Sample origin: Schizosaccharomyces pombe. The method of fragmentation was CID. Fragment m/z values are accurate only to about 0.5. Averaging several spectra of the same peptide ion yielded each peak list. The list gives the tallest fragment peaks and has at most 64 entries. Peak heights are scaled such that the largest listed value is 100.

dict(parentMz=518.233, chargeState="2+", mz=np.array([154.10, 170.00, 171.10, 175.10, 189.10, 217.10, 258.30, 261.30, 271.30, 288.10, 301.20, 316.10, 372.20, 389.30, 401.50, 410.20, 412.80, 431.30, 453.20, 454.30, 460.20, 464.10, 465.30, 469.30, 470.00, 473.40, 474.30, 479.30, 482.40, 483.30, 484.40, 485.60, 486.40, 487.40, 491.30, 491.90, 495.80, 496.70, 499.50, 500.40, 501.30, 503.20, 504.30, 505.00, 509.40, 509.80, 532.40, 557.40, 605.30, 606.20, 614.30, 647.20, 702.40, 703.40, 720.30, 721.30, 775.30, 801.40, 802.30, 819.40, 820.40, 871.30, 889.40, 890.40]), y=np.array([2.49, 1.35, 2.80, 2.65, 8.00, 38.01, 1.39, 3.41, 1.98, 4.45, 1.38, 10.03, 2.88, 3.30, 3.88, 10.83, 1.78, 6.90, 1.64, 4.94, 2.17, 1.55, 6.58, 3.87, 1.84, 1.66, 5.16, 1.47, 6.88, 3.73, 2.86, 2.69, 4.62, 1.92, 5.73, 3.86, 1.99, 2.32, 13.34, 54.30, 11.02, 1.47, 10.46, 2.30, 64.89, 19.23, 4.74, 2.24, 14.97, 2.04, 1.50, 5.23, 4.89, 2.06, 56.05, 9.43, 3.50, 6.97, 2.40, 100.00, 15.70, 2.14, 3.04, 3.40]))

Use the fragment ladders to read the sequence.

For precursor m/z 518.233 and charge 2+: neutral mass 1034.451 Da.

We read the y series from the C-terminus, starting from water plus a proton (19.018):
y2 261.30: +242.28 = a gap, perhaps E + L/I, or K/Q + N
y3 389.30: +128.00 = K/Q
y4 504.30: +115.00 = D
y5 605.30: +101.00 = T
y6 720.30: +115.00 = D
y7 819.40: +99.10 = V
Remainder from the last y ion to MH+: 216.06 = a gap, perhaps C + L/I, or D + T, or E + S

b fragments, read from the N-terminus, starting with one proton (1.007):
b2 217.10: +216.09 = a gap, perhaps C + L/I, or D + T, or E + S
b3 316.10: +99.00 = V
b4 431.30: +115.20 = D
b6 647.20: +215.90 = a gap, perhaps C + L/I, or D + T, or E + S
b7 775.30: +128.10 = K/Q
b8 889.40: +114.10 = N
Final b -> MH+ less water: 128.05 = K/Q

These singly charged ions give only part of the sequence: <gap 216.09>VDTD(K/Q)N(K/Q).

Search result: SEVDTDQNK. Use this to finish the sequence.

The gap of 216.09 is SE, calculated 216.075.
Its calculated mass is 1034.452 Da, and the precursor gives 1034.451.

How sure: almost certain, 99%
Matched peaks: y2 +NK = 261.30 | y3 +Q = 389.30 | y4 +D = 504.30 | y5 +T = 605.30 | y6 +D = 720.30 | y7 +V = 819.40 | y7++ = 410.20 | b2 +SE = 217.10 | b3 +V = 316.10 | b4 +D = 431.30 | b6 +TD = 647.20 | b7 +Q = 775.30 | b8 +N = 889.40 | y3-NH3 = 372.20 | y6-H2O = 702.40 | y7-H2O = 801.40 | b8-H2O = 871.30 | a2 = 189.10 | a3 = 288.10 | prec-H2O++ = 509.40 | y5 iso1 = 606.20 | y6 iso1 = 721.30 | y7 iso1 = 820.40